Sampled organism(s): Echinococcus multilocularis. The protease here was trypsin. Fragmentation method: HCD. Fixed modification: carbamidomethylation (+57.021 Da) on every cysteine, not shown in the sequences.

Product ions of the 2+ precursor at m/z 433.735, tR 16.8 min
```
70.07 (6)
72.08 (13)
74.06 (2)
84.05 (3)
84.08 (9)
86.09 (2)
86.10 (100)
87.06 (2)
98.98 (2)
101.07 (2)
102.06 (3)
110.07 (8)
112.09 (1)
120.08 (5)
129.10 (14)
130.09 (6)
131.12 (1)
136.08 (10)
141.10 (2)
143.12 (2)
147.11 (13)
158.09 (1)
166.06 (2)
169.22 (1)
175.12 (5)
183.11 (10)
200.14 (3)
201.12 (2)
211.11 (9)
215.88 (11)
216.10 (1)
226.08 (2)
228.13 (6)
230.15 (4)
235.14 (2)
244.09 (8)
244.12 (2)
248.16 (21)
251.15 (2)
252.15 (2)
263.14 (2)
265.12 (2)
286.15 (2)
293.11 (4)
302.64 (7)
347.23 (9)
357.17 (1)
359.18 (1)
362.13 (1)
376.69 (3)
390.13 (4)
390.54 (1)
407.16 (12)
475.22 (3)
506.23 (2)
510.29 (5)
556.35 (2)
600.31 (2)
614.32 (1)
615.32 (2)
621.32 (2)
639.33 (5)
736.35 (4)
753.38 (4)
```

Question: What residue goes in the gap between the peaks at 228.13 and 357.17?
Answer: A gap of 129.04 fits glutamate (E), residue mass 129.04.

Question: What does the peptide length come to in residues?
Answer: Length: 7 residues.

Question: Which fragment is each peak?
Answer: Imm-V at 72.08, Imm-T at 74.06, Imm-E-H2O at 84.05, Imm-K-NH3 at 84.08, Imm-L/I at 86.10, Imm-N at 87.06, Imm-E at 102.06, y1-H2O at 129.10, y1-NH3 at 130.09, Imm-Y at 136.08, y1 at 147.11, internal VT-H2O at 183.11, a2 at 200.14, internal VT at 201.12, b2-NH3 at 211.11, internal NE-CO at 216.10, internal NE-H2O at 226.08, b2 at 228.13, y2-H2O at 230.15, internal YV-CO at 235.14, internal NE at 244.09, y2 at 248.16, internal YV at 263.14, internal EY-CO at 265.12, internal EY at 293.11, y3 at 347.23, b3 at 357.17, internal NEY at 407.16, internal NEYV at 506.23, y4 at 510.29, y5-H2O at 621.32, y5 at 639.33, y6-NH3 at 736.35, y6 at 753.38

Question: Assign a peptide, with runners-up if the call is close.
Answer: LNEYVTK - confident

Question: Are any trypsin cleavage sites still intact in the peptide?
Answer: No site was missed.